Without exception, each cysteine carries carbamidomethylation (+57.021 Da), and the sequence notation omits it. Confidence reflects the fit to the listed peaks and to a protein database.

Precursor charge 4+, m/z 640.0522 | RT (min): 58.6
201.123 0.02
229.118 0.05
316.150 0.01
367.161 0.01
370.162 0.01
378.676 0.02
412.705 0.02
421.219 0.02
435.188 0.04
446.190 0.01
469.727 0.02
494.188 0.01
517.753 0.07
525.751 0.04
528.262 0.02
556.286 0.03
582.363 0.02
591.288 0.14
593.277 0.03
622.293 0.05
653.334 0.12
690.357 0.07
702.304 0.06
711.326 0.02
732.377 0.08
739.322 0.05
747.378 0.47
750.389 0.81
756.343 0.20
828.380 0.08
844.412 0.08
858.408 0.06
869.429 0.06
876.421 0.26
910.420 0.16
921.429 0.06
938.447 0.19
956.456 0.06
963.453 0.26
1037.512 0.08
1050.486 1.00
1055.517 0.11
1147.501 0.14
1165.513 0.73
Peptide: YLHNNNISVVGSSDFCPPGHNTK
Confidence: fairly high
Competing matches: none found
Modified residues: only the fixed ones; Molecular formula: C110H165N33O36S; Error: -0.7 ppm; Intensity explained: 36%; Cleavages seen: 10 of 22; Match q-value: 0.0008; Protein match: Decorin (DCN, P07585)
Fragment assignments:
b6-NH3²⁺: 370.162
b6²⁺: 378.676
b8-H2O²⁺: 469.727
b4: 528.262
y5: 556.286
y6: 653.334
y13²⁺: 702.304
y7-H2O: 732.377
b6-NH3: 739.322
y7: 750.389
b6: 756.343
b7: 869.429
y8: 910.420
b8-H2O: 938.447
b8: 956.456
b9-H2O: 1037.512
b9: 1055.517

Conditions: Organism of origin: Homo sapiens. Conditions of this sample: clinical group: ovarian cancer metastasis; extract: ECM enrichment, urea solubilization, trypsin digest. The sample was digested using trypsin. MS/MS acquired on Q Exactive.